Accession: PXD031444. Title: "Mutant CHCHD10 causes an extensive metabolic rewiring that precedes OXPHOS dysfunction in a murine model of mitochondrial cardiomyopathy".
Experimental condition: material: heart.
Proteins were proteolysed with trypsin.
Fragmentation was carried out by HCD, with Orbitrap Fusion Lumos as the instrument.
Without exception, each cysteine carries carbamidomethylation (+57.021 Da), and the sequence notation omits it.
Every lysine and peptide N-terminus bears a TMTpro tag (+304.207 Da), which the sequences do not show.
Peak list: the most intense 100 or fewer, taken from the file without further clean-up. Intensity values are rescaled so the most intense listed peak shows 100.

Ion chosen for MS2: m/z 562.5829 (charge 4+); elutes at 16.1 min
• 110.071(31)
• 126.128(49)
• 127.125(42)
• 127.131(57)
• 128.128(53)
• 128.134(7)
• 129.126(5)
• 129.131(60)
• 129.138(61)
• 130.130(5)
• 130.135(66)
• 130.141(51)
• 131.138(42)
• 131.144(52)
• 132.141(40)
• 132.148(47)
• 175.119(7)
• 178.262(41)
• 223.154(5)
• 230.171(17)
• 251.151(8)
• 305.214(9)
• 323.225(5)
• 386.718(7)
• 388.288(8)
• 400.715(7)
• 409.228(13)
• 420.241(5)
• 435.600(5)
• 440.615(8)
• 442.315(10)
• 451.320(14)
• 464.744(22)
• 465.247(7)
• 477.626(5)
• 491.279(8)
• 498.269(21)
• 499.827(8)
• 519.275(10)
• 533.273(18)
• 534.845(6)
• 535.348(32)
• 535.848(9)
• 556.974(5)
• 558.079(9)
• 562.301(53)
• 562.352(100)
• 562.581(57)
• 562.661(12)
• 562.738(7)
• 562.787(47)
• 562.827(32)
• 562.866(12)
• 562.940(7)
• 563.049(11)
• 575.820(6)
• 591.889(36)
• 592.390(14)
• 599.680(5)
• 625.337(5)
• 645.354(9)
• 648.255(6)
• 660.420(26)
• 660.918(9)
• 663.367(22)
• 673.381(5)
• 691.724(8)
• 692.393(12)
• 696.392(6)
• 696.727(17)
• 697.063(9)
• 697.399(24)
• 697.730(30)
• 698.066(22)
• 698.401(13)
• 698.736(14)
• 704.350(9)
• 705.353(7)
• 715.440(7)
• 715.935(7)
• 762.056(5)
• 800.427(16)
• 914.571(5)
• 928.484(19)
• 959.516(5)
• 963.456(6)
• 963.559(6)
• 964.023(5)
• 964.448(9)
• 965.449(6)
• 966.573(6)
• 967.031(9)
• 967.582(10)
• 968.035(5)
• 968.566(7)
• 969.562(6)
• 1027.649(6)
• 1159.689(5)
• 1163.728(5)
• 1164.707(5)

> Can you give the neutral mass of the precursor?
Neutral mass = 4 × (m/z − 1.00728) = 2246.302 Da.

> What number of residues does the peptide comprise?
The peptide is 11 residues long.

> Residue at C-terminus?
K = lysine.

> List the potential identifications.
1. QETHQHLADKK	0.99

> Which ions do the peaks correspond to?
451.320 y1 | 442.315 y2++ | 499.827 y3++ | 535.348 y4++ | 591.889 y5++ | 660.420 y6++ | 440.615 y6+++ | 663.367 b3 | 800.427 b4 | 400.715 b4++ | 928.484 b5 | 464.744 b5++ | 533.273 b6++ | 625.337 b8++ | 715.440 y7-H2O++ | 645.354 b3-H2O | 558.079 parent-H2O++++ | 562.581 parent++++ | 223.154 internal HL-CO | 251.151 internal HL | 110.071 imm. H | 305.214 cleaved tag | 126.128 reporter ion | 127.125 reporter ion | 127.131 reporter ion | 128.128 reporter ion | 128.134 reporter ion | 129.126 reporter ion | 129.131 reporter ion | 129.138 reporter ion | 130.130 reporter ion | 130.135 reporter ion | 130.141 reporter ion | 131.138 reporter ion | 131.144 reporter ion | 132.141 reporter ion | 132.148 reporter ion | 465.247 b5++ isotope | 535.848 y4++ isotope | 592.390 y5++ isotope | 660.918 y6++ isotope | 715.935 y7-H2O++ isotope

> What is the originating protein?
Small ribosomal subunit protein uS5m (Mrps5, Q99N87), residues 358 to 368.

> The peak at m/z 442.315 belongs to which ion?
That peak, m/z 442.315, is y2++: the last 2 residues (KK), charge 2+.